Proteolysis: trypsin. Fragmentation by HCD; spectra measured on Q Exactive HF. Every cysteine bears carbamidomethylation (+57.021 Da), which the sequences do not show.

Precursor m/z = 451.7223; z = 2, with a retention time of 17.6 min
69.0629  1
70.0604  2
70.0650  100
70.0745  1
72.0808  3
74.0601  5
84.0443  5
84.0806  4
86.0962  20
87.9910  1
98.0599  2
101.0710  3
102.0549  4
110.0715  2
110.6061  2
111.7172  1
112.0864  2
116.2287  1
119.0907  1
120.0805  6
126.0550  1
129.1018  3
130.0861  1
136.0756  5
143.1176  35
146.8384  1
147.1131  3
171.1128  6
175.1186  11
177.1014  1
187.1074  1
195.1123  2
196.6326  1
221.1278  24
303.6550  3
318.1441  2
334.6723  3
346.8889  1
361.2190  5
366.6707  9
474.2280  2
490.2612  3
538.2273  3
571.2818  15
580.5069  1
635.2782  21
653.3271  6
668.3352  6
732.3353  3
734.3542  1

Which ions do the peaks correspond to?
y1 +R 175.1186; y4 +SM[Oxidation]E 538.2273; y5 +P 635.2782; y5++ 318.1441; y6 +P 732.3353; y6++ 366.6707; b2 +GL 171.1128; y4-CH4SO 474.2280; y5-CH4SO 571.2818; y6-CH4SO 668.3352; y6-CH4SO++ 334.6723; a2 143.1176; int PP 195.1123; immonium P 70.0650; immonium E-H2O 84.0443; immonium L/I 86.0962; immonium E 102.0549; immonium R-NH3 112.0864

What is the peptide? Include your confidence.
* GLPPSM[Oxidation]ER, strong, 95%

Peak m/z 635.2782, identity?
What appears at m/z 635.2782 is y5, namely the last 5 residues (PSMER), charge 1+.

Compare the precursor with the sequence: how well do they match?
Referenced to the computed m/z of 451.7237, the error is -3.0 ppm.